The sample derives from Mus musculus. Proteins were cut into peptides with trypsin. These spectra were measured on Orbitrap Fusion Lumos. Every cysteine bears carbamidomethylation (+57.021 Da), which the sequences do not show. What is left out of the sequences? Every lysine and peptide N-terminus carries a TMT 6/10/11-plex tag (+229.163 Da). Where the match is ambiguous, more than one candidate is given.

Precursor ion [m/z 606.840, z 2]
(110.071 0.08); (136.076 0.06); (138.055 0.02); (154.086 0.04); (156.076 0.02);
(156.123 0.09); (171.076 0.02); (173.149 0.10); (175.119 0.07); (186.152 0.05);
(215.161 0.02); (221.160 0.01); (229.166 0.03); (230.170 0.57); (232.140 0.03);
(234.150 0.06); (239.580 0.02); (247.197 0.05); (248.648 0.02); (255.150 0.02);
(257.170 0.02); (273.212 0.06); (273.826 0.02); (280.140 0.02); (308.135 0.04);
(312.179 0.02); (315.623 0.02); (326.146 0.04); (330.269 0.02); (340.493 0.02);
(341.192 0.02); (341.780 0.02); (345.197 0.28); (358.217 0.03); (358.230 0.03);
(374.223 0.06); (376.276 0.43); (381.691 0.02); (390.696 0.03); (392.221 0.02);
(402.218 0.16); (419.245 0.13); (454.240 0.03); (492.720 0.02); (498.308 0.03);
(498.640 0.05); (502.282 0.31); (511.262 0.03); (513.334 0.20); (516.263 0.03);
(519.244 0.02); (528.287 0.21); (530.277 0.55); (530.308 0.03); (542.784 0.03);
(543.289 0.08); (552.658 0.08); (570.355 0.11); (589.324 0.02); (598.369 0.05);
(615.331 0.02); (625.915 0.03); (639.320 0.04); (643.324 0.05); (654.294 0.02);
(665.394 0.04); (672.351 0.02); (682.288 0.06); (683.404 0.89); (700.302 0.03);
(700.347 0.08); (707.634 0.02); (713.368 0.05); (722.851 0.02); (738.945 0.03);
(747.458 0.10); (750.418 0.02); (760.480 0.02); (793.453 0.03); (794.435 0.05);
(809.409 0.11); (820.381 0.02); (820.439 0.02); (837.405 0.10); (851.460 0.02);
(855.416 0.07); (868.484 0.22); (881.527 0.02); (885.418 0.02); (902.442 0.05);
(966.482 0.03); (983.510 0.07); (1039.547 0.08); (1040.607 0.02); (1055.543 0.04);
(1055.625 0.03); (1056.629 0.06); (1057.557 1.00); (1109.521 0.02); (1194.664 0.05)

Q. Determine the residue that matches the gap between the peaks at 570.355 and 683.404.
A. Difference 113.049, in line with proline (P) with oxidation (residue mass 113.048).

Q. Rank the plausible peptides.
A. DGQP[Oxidation]GHK (90%)

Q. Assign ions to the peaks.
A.
110.07,immonium H
171.08,int P[Oxidation]G
230.17,intact tag
308.14,int P[Oxidation]GH
345.20,b1+
374.22,a2+
376.28,y1+
402.22,b2+
502.28,a3+
513.33,y2+
530.28,b3+
570.36,y3+
615.33,a4+
643.32,b4+
665.39,y4-H2O+
672.35,a5+
683.40,y4+
700.35,b5+
794.44,y5-NH3+
809.41,a6+
820.38,b6-NH3+
837.41,b6+
851.46,y6-NH3+
868.48,y6+

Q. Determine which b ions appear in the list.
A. b1, b2, b3, b4, b5 and b6.

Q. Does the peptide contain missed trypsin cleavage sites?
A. No missed cleavages.

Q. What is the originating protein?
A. Collagen alpha-2(I) chain (Col1a2, Q01149), residues 945 to 951.